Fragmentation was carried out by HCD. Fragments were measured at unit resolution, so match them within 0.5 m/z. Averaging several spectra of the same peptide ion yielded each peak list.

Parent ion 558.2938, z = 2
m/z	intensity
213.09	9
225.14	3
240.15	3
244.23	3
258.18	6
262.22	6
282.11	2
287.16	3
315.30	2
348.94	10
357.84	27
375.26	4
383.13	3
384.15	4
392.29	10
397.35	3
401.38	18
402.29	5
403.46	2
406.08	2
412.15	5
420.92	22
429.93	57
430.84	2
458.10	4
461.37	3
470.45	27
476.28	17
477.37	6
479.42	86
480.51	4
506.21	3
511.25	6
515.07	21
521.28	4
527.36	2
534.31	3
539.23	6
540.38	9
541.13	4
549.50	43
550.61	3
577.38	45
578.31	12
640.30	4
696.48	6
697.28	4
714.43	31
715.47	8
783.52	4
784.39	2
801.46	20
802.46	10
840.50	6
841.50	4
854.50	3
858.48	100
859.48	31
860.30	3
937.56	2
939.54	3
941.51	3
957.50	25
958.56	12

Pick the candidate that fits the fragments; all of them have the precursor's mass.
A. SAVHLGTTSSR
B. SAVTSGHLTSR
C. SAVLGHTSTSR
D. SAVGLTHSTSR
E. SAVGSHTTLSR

E, sequence SAVGSHTTLSR.

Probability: 99%
What each peak is: {"858.48": "y8", "479.42": "y9++", "429.93": "y8++", "577.38": "y5", "549.50": "precursor-H2O++", "859.48": "y8 iso1", "714.43": "y6", "470.45": "y9-H2O++", "357.84": "y6++", "957.50": "y9", "420.92": "y8-H2O++", "515.07": "y10++", "801.46": "y7", "401.38": "y7++", "476.28": "y4", "958.56": "y9 iso1", "578.31": "y5 iso1", "392.29": "y7-H2O++", "802.46": "y7 iso1", "348.94": "y6-H2O++", "715.47": "y6 iso1", "262.22": "y2", "511.25": "a6", "258.18": "b3", "477.37": "y4 iso1", "696.48": "y6-H2O", "840.50": "y8-H2O", "539.23": "b6", "640.30": "b7", "375.26": "y3", "783.52": "y7-H2O", "521.28": "b6-H2O", "384.15": "b5-H2O", "240.15": "b3-H2O", "854.50": "b9", "287.16": "a4", "244.23": "y2-H2O", "941.51": "b10", "939.54": "y9-H2O", "315.30": "b4"}